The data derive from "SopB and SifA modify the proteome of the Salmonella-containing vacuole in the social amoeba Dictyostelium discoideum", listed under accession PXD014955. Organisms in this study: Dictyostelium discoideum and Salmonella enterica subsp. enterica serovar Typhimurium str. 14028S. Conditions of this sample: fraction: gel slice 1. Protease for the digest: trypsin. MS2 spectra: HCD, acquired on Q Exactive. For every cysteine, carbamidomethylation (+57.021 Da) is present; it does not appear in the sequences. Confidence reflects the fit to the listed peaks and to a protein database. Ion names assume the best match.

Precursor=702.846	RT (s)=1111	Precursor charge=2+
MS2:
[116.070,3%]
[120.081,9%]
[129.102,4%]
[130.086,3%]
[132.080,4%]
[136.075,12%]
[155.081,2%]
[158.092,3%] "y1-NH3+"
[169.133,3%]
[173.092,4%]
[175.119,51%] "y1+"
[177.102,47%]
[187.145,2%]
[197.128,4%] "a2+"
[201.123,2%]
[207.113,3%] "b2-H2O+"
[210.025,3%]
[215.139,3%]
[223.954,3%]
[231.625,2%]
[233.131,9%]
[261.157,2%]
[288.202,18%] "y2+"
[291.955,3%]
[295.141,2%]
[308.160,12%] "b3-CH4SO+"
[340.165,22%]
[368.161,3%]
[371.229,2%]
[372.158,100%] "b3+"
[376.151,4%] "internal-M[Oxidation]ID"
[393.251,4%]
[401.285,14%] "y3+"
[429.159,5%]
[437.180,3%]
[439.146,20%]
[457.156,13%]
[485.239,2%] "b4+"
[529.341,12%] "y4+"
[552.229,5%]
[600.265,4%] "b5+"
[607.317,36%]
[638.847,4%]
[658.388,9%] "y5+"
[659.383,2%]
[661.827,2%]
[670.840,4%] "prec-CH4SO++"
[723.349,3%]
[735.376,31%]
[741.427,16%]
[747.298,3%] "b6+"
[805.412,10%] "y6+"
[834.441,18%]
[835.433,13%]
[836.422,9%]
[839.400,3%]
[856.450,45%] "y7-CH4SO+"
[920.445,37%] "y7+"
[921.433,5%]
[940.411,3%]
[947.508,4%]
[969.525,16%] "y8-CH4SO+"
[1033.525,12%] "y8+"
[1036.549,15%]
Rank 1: [Gln->pyro-Glu]-QLM[Oxidation]IDM[Oxidation]EQLIR (confidence 0.99)
Chemical formula: C59H101N15O20S2; Calculated mass: 1403.6789 Da; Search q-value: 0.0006; Protein: Talin-A (talA, P0CE95); Position in protein: 1104-1114; Observed mass: 1403.677 Da; Order not fixed by the main ion series: Q1-M3